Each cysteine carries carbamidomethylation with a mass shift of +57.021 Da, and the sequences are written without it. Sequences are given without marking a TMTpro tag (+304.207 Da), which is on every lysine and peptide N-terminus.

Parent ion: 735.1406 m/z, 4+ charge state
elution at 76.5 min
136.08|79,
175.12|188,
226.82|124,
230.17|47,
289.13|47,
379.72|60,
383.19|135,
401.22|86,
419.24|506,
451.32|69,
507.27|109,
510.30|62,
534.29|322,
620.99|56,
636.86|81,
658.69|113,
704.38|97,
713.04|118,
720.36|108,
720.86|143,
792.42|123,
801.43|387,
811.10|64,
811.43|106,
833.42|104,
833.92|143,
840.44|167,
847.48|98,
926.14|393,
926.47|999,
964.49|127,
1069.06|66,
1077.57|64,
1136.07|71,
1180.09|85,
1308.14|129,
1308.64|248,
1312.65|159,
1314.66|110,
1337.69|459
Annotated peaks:
- 175.12: y1 +R
- 419.24: y3 +IM
- 704.38: y6 +GLD
- 801.43: y7 +P
- 401.22: y7^2+
- 964.49: y8 +Y
- 1077.57: y9 +L
- 1337.69: y11 +PY
- 833.42: y14^2+ +GRD
- 811.10: y18^3+
- 507.27: b2 +SD
- 636.86: b6^2+
- 534.29: b9^3+ +GRD
- 620.99: b11^3+ +PY
- 658.69: b12^3+ +L
- 1069.06: b13^2+ +Y
- 713.04: b13^3+
- 840.44: b17^3+
- 289.13: y2-17
- 792.42: b9-17^2+
- 383.19: PGLD internal
- 136.08: imm Y
- 811.43: y18^3+ isotope
- 833.92: y14^2+ isotope
Candidate: SDKFGEGRDPYLYPGLDIMR - 99%
Mods: only the fixed ones; Elemental formula: C120[13C]14H207N29[15N]4O38S; Mass error: -0.6 ppm; Measured neutral mass: 2936.533 Da

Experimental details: Digestion protease: trypsin. The instrument used was Orbitrap Fusion Lumos.